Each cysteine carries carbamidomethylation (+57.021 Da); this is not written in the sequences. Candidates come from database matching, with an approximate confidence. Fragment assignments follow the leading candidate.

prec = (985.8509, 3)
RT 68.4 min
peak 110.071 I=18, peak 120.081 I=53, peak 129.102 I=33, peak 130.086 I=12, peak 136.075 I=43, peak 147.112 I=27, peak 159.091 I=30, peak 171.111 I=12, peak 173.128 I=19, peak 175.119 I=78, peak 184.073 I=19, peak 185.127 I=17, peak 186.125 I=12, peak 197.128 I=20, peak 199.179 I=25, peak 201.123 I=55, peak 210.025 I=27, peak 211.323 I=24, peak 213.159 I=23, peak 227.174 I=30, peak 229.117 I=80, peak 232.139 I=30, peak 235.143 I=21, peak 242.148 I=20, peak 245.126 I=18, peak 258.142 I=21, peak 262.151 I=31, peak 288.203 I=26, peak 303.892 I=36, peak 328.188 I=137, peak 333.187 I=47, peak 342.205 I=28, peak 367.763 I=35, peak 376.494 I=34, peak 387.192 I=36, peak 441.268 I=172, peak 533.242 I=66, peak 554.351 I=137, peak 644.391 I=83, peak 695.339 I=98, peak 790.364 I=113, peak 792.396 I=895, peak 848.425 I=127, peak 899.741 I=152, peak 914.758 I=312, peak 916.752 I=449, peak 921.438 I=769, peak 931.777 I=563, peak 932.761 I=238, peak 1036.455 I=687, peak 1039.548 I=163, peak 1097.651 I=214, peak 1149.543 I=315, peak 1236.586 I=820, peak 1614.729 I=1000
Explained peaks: 120.08 [immonium F]; 175.12 [y1]; 185.13 [internal AL]; 199.18 [internal LL-CO]; 201.12 [a2]; 213.16 [internal LV]; 227.17 [internal LL]; 229.12 [b2]; 245.13 [y2-NH3]; 262.15 [y2]; 328.19 [b3]; 333.19 [y3]; 441.27 [b4]; 554.35 [b5]; 695.34 [y6]; 792.40 [y7]; 921.44 [y8]; 1036.46 [y9]; 1149.54 [y10]; 1236.59 [y11]; 1614.73 [y15]
Interpretation: DLVLLLFETALLSSGFSLDEPNTFASR (0.99)
Molecular formula: C135H211N31O43
Theoretical neutral mass: 2954.5277 Da
Error: +1.1 ppm
Bond coverage: 14 of 26
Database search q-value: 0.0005

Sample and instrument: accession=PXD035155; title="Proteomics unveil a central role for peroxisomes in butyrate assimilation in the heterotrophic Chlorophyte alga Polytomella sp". The sample is from Polytomella sp. SAG 198.80. Recorded for this sample: strain: SAG 198.80; material: cells; medium: HAP medium with acetate (1 gC/L); time: exponential growth phase. Protease for the digest: trypsin. Spectra were acquired on Q Exactive HF.